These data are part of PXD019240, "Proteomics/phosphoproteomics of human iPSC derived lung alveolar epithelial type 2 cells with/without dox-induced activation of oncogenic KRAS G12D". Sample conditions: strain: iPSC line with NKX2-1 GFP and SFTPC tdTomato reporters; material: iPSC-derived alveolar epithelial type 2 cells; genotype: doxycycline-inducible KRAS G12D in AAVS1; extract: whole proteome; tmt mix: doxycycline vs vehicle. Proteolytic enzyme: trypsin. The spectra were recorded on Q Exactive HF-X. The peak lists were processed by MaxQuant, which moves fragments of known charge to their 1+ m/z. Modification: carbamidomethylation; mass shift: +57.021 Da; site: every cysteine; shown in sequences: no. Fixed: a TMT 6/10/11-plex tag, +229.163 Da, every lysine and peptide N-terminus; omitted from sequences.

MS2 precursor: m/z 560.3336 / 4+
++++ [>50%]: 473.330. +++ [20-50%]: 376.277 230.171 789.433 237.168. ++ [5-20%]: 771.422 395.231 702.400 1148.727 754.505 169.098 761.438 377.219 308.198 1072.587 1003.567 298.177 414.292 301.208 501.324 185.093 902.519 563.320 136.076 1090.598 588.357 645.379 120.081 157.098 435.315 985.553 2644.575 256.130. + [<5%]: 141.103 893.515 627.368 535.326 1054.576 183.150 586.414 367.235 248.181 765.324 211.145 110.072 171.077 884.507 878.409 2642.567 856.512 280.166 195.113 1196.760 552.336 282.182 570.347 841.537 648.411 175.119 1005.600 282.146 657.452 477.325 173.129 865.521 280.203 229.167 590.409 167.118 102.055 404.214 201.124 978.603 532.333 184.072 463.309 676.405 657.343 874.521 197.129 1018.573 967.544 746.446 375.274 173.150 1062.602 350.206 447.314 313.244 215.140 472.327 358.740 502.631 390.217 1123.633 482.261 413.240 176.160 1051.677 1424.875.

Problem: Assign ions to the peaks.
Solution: 376.277: y1 +K, 473.330: y2 +P, 237.168: y2^2+, 586.414: y3 +L, 657.452: y4 +A, 754.505: y5 +P, 841.537: y6 +S, 1051.677: y8 +PL, 1148.727: y9 +P, 301.208: b1 +A, 414.292: b2 +L, 501.324: b3 +S, 588.357: b4 +S, 645.379: b5 +G, 702.400: b6 +G, 789.433: b7 +S, 902.519: b8 +I, 1003.567: b9 +T, 1090.598: b10 +S, 570.347: b4-H2O, 627.368: b5-H2O, 771.422: b7-H2O, 884.507: b8-H2O, 985.553: b9-H2O, 1072.587: b10-H2O, 761.438: a7, 874.521: a8, 1062.602: a10, 141.103: int(PA-CO), 157.098: int(SP-CO), 167.118: int(PP-CO), 169.098: int(PA), 173.129: int(LS-CO), 183.150: int(PL-CO), 185.093: int(SP), 195.113: int(PP), 197.129: int(IT-H2O), 201.124: int(LS), 211.145: int(PL), 215.140: int(IT), 256.130: int(SPA), 280.166: int(PLS-H2O), 282.146: int(SPP), 282.182: int(PAL), 298.177: int(PLS), 308.198: int(PPL), 395.231: int(SPPL), 563.320: int(PPLSPA), 230.171: tag ion

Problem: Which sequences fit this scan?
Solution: ALSSGGSITSPPLSPALPK
Certainty: 99%

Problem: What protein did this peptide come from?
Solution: GRB10-interacting GYF protein 2 (GIGYF2, Q6Y7W6), residues 17 to 35.

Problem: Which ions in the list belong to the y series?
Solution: y1, y2, y3, y4, y5, y6, y8 and y9.

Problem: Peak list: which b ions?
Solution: b1, b2, b3, b4, b5, b6, b7, b8, b9 and b10.

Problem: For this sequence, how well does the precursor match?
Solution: Error in ppm: +0.7 (calculated m/z 560.3332).